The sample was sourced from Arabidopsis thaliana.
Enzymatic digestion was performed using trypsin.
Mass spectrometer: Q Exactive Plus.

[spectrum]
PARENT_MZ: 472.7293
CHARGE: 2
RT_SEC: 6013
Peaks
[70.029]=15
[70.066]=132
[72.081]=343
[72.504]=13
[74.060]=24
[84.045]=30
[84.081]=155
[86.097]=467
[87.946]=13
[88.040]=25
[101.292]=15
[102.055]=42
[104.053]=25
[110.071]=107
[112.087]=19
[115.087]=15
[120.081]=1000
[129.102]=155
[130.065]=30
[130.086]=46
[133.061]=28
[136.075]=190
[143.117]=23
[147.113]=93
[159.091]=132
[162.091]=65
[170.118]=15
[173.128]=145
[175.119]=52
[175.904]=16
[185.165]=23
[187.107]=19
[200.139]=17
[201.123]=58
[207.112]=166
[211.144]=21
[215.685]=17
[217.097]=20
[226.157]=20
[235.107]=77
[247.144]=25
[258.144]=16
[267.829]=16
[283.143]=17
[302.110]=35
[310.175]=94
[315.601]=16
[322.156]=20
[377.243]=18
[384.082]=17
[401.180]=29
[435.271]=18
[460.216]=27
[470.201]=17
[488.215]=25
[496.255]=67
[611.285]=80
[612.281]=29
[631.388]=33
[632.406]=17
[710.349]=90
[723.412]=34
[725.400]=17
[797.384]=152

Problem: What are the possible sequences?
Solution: {"FSVDWYK": 0.99}

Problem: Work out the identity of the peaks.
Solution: imm(V) 72.081 | imm(K-NH3) 84.081 | imm(D) 88.040 | imm(F) 120.081 | y1-H2O 129.102 | y1-NH3 130.086 | imm(Y) 136.075 | y1 147.113 | imm(W) 159.091 | internal SV 187.107 | a2 207.112 | b2-H2O 217.097 | b2 235.107 | y2 310.175 | internal VDW 401.180 | internal SVDW 488.215 | y3 496.255 | y4 611.285 | y5 710.349 | y6 797.384

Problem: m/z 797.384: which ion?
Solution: It is y6 at m/z 797.384: the last 6 residues (SVDWYK), charge 1+.

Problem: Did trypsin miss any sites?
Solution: Count: 0.

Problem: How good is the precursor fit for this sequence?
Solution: The computed m/z is 472.7293; the error is therefore +0.1 ppm.